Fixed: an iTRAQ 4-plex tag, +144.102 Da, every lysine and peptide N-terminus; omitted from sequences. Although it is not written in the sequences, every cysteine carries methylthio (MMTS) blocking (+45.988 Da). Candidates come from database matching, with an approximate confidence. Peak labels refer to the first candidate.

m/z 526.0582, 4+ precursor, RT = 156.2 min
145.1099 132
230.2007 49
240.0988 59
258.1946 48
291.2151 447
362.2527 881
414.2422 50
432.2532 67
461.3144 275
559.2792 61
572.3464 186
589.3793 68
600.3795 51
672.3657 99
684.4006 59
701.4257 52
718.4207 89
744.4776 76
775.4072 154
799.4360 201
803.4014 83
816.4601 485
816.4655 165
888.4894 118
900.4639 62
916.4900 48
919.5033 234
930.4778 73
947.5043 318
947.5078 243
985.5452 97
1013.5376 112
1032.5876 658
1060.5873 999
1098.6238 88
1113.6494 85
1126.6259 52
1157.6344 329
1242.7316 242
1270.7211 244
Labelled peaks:
y1 291.2151
y2 362.2527
y3 461.3144
y4 589.3793
y5 718.4207
b1 258.1946
b3 432.2532
b6 816.4655
b7 947.5078
b8 1060.5873
b9 1157.6344
b10 1270.7211
y4-NH3 572.3464
b3-H2O 414.2422
b6-NH3 799.4360
b7-NH3 930.4778
a1 230.2007
a10 1242.7316
tag ion 145.1099
Top hit: ISSIRDMLPILEQVAK
Assignment confidence: 99%
Calculated mass: 2100.2220 Da | Intensity explained: 61% | Cleavages seen: 12 of 15 | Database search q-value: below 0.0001 | Taxon: Acidithiobacillus ferrooxidans | Order not shown by the fragments: I4-D6

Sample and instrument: Sample origin: Acidithiobacillus ferrooxidans ATCC 53993. The digestion used trypsin. The instrument in this experiment was TripleTOF 5600.